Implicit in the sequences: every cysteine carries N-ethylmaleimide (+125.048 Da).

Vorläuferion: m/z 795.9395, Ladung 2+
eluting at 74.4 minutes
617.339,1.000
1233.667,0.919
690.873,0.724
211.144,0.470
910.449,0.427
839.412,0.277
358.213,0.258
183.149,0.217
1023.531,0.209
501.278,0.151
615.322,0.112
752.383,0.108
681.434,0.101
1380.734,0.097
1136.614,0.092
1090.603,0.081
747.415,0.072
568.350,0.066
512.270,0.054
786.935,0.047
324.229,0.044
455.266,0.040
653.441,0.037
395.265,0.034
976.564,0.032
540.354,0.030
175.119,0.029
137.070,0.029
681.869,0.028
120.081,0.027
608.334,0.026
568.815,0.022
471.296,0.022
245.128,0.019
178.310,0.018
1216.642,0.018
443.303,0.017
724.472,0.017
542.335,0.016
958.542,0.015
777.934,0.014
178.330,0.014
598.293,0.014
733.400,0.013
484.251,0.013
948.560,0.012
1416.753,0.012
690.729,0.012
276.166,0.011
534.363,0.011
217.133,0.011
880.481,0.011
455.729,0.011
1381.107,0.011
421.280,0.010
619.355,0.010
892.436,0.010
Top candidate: PLFPLLASHNPQTR (0.99)
Elemental formula: C73H115N21O19; Precursor neutral mass: 1589.864 Da; Cleavage: one end was not made by the enzyme; Stretches of unproven order: P11-Q12
Peak identities: Imm-F at 120.081, y1+ at 175.119, a2+ at 183.149, b2+ at 211.144, FP-CO internal at 217.133, FP internal at 245.128, y2+ at 276.166, PLL internal at 324.229, b3+ at 358.213, PLLA internal at 395.265, b4+ at 455.266, y8++ at 455.729, LFPL internal at 471.296, y4-NH3+ at 484.251, y4+ at 501.278, y9++ at 512.270, a5+ at 540.354, b5+ at 568.350, y10++ at 568.815, y5-NH3+ at 598.293, y11-H2O++ at 608.334, y5+ at 615.322, y11++ at 617.339, PLLASH internal at 619.355, a6+ at 653.441, b6+ at 681.434, y12-H2O++ at 681.869, y12++ at 690.873, y13++ at 747.415, y6+ at 752.383, precursor-H2O++ at 786.935, y7+ at 839.412, y8-H2O+ at 892.436, y8+ at 910.449, a9+ at 948.560, b9-H2O+ at 958.542, b9+ at 976.564, y9+ at 1023.531, b10+ at 1090.603, y10+ at 1136.614, y11-NH3+ at 1216.642, y11+ at 1233.667, y12+ at 1380.734, b13+ at 1416.753

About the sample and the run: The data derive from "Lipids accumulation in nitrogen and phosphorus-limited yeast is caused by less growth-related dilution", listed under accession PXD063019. Species listed for the study: Yarrowia lipolytica and Rhodotorula toruloides. Conditions of this sample: strain: IFO0880; material: cells; method: label-free data-dependent acquisition, Orbitrap Fusion Lumos. Digestion enzyme: trypsin. Dissociation method: HCD.